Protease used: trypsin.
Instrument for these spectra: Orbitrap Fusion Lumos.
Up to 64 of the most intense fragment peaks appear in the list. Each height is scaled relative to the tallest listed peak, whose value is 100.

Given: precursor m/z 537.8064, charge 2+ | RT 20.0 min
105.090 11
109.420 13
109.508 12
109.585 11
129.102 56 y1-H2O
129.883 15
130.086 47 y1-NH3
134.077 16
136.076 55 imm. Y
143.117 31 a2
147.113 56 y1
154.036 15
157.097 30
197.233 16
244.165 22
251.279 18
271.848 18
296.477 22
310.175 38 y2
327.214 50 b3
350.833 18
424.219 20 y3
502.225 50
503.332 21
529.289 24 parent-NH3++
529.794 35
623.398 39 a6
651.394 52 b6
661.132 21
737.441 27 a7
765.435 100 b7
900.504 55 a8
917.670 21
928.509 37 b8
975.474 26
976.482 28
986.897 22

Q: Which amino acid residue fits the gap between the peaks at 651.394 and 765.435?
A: With a residue mass of 114.043, asparagine (N) matches the gap of 114.041.

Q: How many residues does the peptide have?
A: A total of 9 residues.

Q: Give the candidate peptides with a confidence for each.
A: AVRPNINYK (firm)